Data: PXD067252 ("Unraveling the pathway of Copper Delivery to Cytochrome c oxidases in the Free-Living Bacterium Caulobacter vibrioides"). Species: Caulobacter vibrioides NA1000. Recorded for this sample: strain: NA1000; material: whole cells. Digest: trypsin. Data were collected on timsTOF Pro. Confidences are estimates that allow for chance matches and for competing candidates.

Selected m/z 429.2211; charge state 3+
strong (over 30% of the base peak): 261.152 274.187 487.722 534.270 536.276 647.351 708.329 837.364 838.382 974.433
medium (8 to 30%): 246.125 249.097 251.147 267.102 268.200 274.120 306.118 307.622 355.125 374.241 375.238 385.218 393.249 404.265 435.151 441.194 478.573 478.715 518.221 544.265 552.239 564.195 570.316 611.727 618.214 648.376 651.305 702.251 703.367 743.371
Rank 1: VVLHEGDFDVR, 0.99
Modifications: none | Formula: C57H88N16O18 | Taxon: Caulobacter vibrioides
Ion assignments:
* 274.187 = y2
* 435.151 = int GDFD
* 478.715 = y8-18^2
* 487.722 = y8^2
* 536.276 = y4
* 544.265 = y9^2
* 651.305 = y5
* 708.329 = y6
* 837.364 = y7
* 974.433 = y8